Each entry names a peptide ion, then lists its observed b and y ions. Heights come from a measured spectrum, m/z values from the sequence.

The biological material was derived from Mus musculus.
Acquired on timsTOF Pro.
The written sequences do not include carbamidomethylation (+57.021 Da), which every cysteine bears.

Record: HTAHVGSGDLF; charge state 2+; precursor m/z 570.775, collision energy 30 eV
[310.151,63] b3
[447.210,29] b4
[546.278,48] b5
[595.272,50] y6
[603.300,83] b6
[690.332,100] b7
[694.341,10] y7
[747.353,10] b8
[862.380,56] b9
[902.437,44] y9
[975.464,10] b10
[1003.484,26] y10

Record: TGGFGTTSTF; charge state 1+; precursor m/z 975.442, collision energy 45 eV
[521.235,70] b6
[613.283,100] y6
[622.283,91] b7
[709.315,76] b8
[760.351,62] y7
[810.363,49] b9
[817.373,48] y8

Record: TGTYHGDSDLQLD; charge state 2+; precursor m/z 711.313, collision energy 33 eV
[375.187,78] y3
[488.271,31] y4
[560.246,11] b5
[603.298,30] y5
[617.268,10] b6
[732.295,44] b7
[819.327,48] b8
[862.379,18] y8
[934.354,100] b9
[999.438,20] y9
[1047.438,98] b10